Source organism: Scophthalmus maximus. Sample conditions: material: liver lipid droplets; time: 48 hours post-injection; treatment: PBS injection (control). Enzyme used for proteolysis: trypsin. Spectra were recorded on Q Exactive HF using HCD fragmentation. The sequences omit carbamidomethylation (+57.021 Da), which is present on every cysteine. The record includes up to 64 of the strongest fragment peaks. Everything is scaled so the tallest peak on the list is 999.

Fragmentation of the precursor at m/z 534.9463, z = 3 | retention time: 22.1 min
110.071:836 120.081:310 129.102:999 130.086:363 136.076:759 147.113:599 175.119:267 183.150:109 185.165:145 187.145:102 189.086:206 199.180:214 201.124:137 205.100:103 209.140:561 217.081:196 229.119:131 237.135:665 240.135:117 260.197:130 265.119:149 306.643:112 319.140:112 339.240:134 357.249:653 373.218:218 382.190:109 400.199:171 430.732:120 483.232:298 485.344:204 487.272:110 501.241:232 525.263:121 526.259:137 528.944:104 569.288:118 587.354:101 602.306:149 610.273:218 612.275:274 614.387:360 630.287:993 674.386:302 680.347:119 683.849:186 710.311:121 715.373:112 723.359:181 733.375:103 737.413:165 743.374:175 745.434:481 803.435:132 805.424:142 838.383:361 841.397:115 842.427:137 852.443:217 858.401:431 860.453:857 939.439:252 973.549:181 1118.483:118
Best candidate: HVYTELDMEKPLK, 0.99
Mods: none
What each peak is:
ion	m/z
y1	147.11
y2	260.20
y3	357.25
y4	485.34
y5	614.39
y6	745.43
y6(2+)	373.22
y7	860.45
y7(2+)	430.73
y8	973.55
y8(2+)	487.27
y11(2+)	683.85
b2	237.14
b3	400.20
b4	501.24
b5	630.29
b6	743.37
b7	858.40
b9	1118.48
y1-H2O	129.10
y1-NH3	130.09
y3-H2O	339.24
b3-H2O	382.19
b4-H2O	483.23
b5-H2O	612.28
b5-H2O(2+)	306.64
a2	209.14
a6	715.37
p-H2O(3+)	528.94
int LD-CO	201.12
int LD	229.12
int YT	265.12
imm H	110.07
imm Y	136.08
Probably mixed in: MTDICFQR, 2+, precursor 535.74. Ions: y1 175.12, y4 610.27, y5 723.36, y6 838.38, y7 939.44